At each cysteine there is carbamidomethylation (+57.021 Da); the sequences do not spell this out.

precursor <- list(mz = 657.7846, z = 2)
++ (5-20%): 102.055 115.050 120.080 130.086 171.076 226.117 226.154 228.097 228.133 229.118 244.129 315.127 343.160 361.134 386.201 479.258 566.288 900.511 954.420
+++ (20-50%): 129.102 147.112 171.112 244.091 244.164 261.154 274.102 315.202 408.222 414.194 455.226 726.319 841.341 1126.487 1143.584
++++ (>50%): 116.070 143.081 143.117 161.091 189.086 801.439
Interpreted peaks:
- immonium F, 120.080
- y1-18, 129.102
- y1-17, 130.086
- y1, 147.112
- a2, 161.091
- b2-18, 171.076
- b2, 189.086
- b3-18, 228.097
- y2-17, 244.129
- y2, 261.154
- int. TGD, 274.102
- b4, 361.134
- y3, 408.222
- y4, 479.258
- y5, 566.288
- y6, 726.319
- y7, 841.341
- y8, 954.420
- y10, 1126.487
Rank 1: STGDLDCSAFNK [near certain]
Modified residues: only the fixed ones; Intensity explained: 44%; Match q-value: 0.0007; Protein match: Ecm33 protein (DASC09_057350, A0AAV5QUL4); Position in protein: 339-350

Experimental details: The biological source of the sample is Saccharomycopsis capsularis. Recorded for this sample: strain: CBS 5064; material: cells; treatment: sporulation conditions; medium: YM agar; time: 24 days at 25 °C. The proteins had been digested by trypsin. Measured on Q Exactive. Multiply charged fragments may be listed at their singly charged m/z, since the data were charge-deconvoluted.